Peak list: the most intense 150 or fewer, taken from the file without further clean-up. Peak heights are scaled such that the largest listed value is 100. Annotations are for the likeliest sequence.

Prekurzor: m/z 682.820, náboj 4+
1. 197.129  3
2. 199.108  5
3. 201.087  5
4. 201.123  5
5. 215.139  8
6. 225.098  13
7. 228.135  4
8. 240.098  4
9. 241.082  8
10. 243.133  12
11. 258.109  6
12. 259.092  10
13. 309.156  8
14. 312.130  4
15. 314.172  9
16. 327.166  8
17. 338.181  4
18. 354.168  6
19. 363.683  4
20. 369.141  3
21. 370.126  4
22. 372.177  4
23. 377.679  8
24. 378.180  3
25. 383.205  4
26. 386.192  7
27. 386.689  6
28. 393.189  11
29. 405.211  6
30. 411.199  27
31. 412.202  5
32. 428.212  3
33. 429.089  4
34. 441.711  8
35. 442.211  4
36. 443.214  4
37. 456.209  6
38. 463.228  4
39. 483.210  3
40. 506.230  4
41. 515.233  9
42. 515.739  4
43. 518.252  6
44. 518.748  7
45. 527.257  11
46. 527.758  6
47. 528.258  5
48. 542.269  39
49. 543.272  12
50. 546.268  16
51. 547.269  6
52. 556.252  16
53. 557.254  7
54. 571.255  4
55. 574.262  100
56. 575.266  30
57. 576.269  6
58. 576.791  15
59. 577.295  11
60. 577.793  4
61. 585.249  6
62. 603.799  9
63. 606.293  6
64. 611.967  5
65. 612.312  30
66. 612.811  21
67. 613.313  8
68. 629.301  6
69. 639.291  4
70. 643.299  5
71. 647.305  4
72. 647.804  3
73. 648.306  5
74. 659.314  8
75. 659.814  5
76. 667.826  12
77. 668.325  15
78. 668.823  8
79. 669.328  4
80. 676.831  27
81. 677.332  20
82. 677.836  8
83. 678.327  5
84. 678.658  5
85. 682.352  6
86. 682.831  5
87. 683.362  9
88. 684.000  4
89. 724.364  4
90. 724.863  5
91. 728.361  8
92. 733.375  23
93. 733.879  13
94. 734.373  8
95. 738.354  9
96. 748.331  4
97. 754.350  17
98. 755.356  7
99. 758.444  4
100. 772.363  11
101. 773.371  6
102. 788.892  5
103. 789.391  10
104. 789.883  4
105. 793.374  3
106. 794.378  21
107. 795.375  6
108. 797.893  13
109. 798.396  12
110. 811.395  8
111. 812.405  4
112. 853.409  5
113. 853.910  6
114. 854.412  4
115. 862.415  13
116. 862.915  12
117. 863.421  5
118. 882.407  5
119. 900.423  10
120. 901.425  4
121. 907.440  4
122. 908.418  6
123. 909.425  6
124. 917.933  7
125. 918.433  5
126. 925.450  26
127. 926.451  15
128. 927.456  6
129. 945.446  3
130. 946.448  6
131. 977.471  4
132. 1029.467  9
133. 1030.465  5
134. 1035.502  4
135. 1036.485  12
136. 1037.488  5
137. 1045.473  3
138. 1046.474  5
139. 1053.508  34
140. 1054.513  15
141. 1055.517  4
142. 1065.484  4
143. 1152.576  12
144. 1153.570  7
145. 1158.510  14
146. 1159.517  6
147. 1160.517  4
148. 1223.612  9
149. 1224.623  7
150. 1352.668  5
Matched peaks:
| m/z | ion |
|---|---|
| 405.21 | y3 |
| 542.27 | y4 |
| 629.30 | y5 |
| 728.36 | y6 |
| 225.10 | b2 |
| 312.13 | b3 |
| 411.20 | b4 |
| 574.26 | b5 |
| 772.36 | b7 |
| 386.69 | b7^2 |
| 900.42 | b8 |
| 1029.47 | b9 |
| 515.23 | b9^2 |
| 1158.51 | b10 |
| 393.19 | b4-18 |
| 556.25 | b5-18 |
| 754.35 | b7-18 |
| 377.68 | b7-18^2 |
| 882.41 | b8-18 |
| 441.71 | b8-18^2 |
| 506.23 | b9-18^2 |
| 383.21 | a4 |
| 546.27 | a5 |
| 678.33 | precursor-18^4 |
| 309.16 | internal PTQ-18 |
| 314.17 | internal LEA |
| 327.17 | internal PTQ |
| 354.17 | internal EEL-18 |
| 372.18 | internal EEL |
| 428.21 | internal EAVQ |
| 443.21 | internal ELEA |
| 456.21 | internal PTQE |
| 585.25 | internal PTQEE |
| 378.18 | b7-18^2 isotope |
| 412.20 | b4 isotope |
| 442.21 | b8-18^2 isotope |
| 515.74 | b9^2 isotope |
| 543.27 | y4 isotope |
| 547.27 | a5 isotope |
| 557.25 | b5-18 isotope |
| 575.27 | b5 isotope |
| 576.27 | b5 2nd isotope |
| 755.36 | b7-18 isotope |
| 773.37 | b7 isotope |
| 901.43 | b8 isotope |
| 1030.47 | b9 isotope |
| 1159.52 | b10 isotope |
| 1160.52 | b10 2nd isotope |
Best match: HSSVYPTQEELEAVQNM[Carbamidomethyl]VSHTER
Confidence: 65%
Not ruled out: HSSVYPTQEELE[Carbamidomethyl]AVQNMVSHTER [10%]; none of these [25%]
The site of the modification is ambiguous.
Precursor neutral mass: 2727.251 Da

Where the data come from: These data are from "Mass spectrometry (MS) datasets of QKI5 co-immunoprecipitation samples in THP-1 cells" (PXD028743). The sample was prepared from Homo sapiens. The sample: strain: THP-1; material: nuclear lysate; treatment: anti-QKI5 immunoprecipitation. Protease: trypsin. Fragmentation was carried out by HCD, with Q Exactive as the instrument.